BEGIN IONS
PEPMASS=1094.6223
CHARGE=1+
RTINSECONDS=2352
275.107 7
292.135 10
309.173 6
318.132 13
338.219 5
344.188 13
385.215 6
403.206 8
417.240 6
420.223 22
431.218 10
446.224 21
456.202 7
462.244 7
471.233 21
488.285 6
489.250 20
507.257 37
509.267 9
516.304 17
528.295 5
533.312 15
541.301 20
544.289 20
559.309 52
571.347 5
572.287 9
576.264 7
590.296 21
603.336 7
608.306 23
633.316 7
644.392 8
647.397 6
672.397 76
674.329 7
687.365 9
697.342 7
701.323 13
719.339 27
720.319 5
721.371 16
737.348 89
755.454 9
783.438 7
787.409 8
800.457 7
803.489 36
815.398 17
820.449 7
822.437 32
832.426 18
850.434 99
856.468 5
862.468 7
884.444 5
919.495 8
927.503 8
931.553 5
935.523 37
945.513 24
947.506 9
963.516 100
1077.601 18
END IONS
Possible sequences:
  YQKSTELLI (0.99)
Elemental formula: C50H83N11O16
Theoretical neutral mass: 1093.6019 Da
Matched intensity: 56%
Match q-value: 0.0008
Measured neutral mass: 1093.615 Da
Residues the ladder does not order: none
Labelled peaks: y7 at 803.489, y8 at 931.553, b3 at 420.223, b4 at 507.257, b5 at 608.306, b6 at 737.348, b7 at 850.434, b8 at 963.516, b4-H2O at 489.250, b5-H2O at 590.296, b6-H2O at 719.339, b6-NH3 at 720.319, b7-H2O at 832.426, b8-H2O at 945.513, a7 at 822.437, a8 at 935.523, internal STE at 318.132, internal QKS at 344.188, internal STEL at 431.218, internal KSTE at 446.224

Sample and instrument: Sample source (organism): Homo sapiens. Sample conditions: material: pancreatic islets; clinical group: non-diabetic donor; treatment: none (untreated); extract: HLA class I-bound peptides (W6/32 immunoprecipitation). No protease digestion was performed before the peptides were measured. Which instrument? timsTOF SCP.